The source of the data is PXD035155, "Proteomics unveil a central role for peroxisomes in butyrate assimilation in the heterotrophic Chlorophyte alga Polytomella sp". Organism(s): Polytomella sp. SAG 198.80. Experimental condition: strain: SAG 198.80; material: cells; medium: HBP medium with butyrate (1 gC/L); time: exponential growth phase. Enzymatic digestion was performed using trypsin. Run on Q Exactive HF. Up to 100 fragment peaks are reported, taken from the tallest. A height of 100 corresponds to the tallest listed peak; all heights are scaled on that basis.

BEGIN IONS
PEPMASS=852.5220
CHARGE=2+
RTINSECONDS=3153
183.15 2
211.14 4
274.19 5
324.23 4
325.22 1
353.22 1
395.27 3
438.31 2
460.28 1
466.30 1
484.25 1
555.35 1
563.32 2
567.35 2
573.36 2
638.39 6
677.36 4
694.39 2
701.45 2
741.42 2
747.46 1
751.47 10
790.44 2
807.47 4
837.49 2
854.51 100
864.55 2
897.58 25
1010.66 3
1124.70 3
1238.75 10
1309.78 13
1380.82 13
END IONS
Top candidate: PLLAANNIPVKIEAIK - 99%
Molecular formula: C79H138N20O21
Intensity explained: 48%
Bond coverage: 10 of 15
Protein: UspA domain-containing protein (PPAR00522_LOCUS14004, A0A7S0VC41)
Residues: 79-94
Neutral mass: 1703.029 Da
Residues whose order the peaks leave open: P1-L2, P9-V10, E13-K16
Peak labels: {"y4": 460.28, "y5": 573.36, "y6": 701.45, "y8": 897.58, "y9": 1010.66, "y10": 1124.70, "y11": 1238.75, "y12": 1309.78, "y13": 1380.82, "y14²⁺": 747.46, "b2": 211.14, "b3": 324.23, "b4": 395.27, "b5": 466.30, "b7": 694.39, "b8": 807.47, "y5-H2O": 555.35, "b6-NH3": 563.32, "b7-NH3": 677.36, "b8-NH3": 790.44, "a2": 183.15, "a5": 438.31, "internal-PVK": 325.22, "internal-PVKIE": 567.35, "internal-PVKIEA": 638.39}